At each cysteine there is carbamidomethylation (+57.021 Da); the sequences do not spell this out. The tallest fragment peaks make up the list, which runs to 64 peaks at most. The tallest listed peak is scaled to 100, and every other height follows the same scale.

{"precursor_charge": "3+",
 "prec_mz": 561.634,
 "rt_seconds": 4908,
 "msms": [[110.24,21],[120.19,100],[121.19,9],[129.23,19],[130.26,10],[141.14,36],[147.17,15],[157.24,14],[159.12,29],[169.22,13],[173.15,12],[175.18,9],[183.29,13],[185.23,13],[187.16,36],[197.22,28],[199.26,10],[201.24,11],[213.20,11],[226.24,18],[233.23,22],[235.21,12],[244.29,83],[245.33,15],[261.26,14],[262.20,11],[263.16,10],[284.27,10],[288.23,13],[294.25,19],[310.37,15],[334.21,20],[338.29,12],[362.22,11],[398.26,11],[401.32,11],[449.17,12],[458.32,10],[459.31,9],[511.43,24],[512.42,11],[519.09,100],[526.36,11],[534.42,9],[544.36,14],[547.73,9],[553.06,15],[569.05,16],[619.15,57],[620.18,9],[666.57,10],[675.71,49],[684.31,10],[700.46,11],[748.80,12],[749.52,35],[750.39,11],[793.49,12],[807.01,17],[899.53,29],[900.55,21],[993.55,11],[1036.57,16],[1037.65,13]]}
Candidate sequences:
1. ADFLTVHGLW[+31.9898]PGLPK	probable, 85%
Modified residues: dioxidation on W10; Formula: C80H119N19O21; Calculated monoisotopic mass: 1681.8828 Da; Explained intensity: 49%; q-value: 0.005
Peak identities: 110.24 (imm. H); 120.19 (imm. F); 147.17 (y1); 159.12 (a2); 187.16 (b2); 226.24 (y2-18); 244.29 (y2); 334.21 (b3); 511.43 (y5); 519.09 (y9^2+); 619.15 (y11^2+); 675.71 (y12^2+); 899.53 (y8); 900.55 (y8 M+1); 1036.57 (y9); 1037.65 (y9 M+1)

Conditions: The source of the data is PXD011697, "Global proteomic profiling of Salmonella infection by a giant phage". Experimental condition: organism: Salmonella enterica serovar Typhimurium; material: cells; medium: M9CA medium with glucose. Digestion enzyme: trypsin. Analysis was carried out on Orbitrap Fusion Lumos. The fragment scans are low resolution (about ±0.5 m/z).